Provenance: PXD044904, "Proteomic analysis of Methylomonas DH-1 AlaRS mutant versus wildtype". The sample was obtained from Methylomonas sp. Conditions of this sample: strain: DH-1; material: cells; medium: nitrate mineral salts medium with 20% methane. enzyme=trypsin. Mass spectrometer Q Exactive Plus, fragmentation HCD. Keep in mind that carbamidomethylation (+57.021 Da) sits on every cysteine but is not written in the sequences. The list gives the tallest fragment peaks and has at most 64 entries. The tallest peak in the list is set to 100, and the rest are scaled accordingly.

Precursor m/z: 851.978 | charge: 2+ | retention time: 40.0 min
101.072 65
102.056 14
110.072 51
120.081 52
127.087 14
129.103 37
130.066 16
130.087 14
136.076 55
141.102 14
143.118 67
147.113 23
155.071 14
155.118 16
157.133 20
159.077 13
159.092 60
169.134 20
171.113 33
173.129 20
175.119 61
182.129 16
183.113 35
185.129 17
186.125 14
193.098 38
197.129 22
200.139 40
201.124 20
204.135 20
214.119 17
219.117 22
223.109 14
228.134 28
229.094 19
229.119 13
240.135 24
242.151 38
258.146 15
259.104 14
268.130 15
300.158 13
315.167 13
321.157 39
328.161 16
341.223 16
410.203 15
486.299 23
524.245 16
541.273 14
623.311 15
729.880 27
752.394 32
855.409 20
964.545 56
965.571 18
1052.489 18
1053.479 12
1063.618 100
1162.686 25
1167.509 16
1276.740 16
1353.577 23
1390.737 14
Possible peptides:
#1 VAAANNVVIVSTIFER (confident, 99%)
Mods: none; Molecular formula: C76H127N21O23; Monoisotopic mass: 1701.9414 Da; Matched intensity: 35%; Order taken from the database: V1-A2, A4-N5, I9-V10, S11-E15
Fragment matches:
- Imm-E, 102.056
- Imm-F, 120.081
- a2, 143.118
- b2, 171.113
- y1, 175.119
- int AAA, 214.119
- b3, 242.151
- int NNV, 328.161
- b5-NH3, 410.203
- b6-NH3, 524.245
- b6, 541.273
- b7-NH3, 623.311
- y6, 752.394
- y8, 964.545
- y9, 1063.618
- y10, 1162.686
- y11, 1276.740